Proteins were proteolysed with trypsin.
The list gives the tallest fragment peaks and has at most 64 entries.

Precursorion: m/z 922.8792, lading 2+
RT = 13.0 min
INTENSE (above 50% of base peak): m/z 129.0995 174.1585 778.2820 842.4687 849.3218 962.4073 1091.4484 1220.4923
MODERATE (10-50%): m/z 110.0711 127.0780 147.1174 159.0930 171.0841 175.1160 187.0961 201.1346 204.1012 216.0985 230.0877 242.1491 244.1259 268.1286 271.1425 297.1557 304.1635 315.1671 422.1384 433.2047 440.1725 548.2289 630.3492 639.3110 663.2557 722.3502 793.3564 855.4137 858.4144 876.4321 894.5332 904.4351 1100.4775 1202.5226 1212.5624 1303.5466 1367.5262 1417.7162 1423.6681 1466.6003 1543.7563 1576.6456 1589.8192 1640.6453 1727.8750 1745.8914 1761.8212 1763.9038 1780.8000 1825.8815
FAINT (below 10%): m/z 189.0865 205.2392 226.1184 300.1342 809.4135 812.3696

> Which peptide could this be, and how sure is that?
VSQYM(+15.99)EELADDDEER
Certainty: secure

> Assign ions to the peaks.
175.1160 [y1+]; 304.1635 [y2+]; 433.2047 [y3+]; 548.2289 [y4+]; 663.2557 [y5+]; 778.2820 [y6+]; 849.3218 [y7+]; 962.4073 [y8+]; 1091.4484 [y9+]; 1220.4923 [y10+]; 1367.5262 [y11+]; 315.1671 [b3+]; 1466.6003 [y12-CH4SO+]; 1640.6453 [y13-H2O+]; 297.1557 [b3-H2O+]